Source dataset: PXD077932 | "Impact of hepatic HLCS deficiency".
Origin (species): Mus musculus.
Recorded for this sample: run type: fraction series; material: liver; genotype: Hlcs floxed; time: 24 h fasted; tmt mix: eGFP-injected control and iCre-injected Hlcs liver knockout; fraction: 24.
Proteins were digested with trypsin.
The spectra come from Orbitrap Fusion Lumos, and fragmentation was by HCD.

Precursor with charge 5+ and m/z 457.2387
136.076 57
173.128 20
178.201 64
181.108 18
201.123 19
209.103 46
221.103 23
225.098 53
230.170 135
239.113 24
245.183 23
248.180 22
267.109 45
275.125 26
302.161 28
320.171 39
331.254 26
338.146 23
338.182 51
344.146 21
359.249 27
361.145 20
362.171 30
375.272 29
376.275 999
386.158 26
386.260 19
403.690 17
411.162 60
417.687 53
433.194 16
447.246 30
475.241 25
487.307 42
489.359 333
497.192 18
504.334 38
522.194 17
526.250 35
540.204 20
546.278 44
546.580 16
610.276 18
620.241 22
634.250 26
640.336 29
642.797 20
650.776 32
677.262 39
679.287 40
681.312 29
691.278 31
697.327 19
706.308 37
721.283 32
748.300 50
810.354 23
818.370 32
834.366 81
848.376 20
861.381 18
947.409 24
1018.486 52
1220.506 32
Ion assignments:
* 376.28 = y1 +K[+229.1629]
* 489.36 = y2 +I
* 245.18 = y2(2+)
* 201.12 = b2 +LS
* 338.18 = b3 +H
* 475.24 = b4 +H
* 546.28 = b5 +A
* 706.31 = b6 +C[+57.0215]
* 834.37 = b7 +Q
* 417.69 = b7(2+)
* 1018.49 = b9 +IA
* 642.80 = b11(2+) +HE
* 546.58 = b14(3+) +HTD
* 359.25 = y1-17
* 320.17 = b3-18
* 810.35 = b14-18(2+)
* 173.13 = a2
* 447.25 = a4
* 181.11 = int(HA-28)
* 209.10 = int(HA)
* 221.10 = int(HT-18)
* 225.10 = int(SH)
* 239.11 = int(HT)
* 267.11 = int(HE)
* 275.13 = int(HH)
* 338.15 = int(AHE)
* 411.16 = int(HTDG)
* 433.19 = int(SHHA)
* 497.19 = int(HAC[+57.0215]Q)
* 230.17 = cleaved tag
Proposed sequence: LSHHAC[+57.0215]QIAHEHTDGVIK[+229.1629] (confidence 99%)
Modified residues: carbamidomethylation on C6 and a TMT 6/10/11-plex tag on K18
Theoretical neutral mass: 2281.1589 Da
Matched intensity: 70%
Backbone bonds with an ion: 11 of 17
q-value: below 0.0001
Source protein: Cytochrome P450 4A14 (Cyp4a14, O35728)
Location: 248-265
Taxon: Mus musculus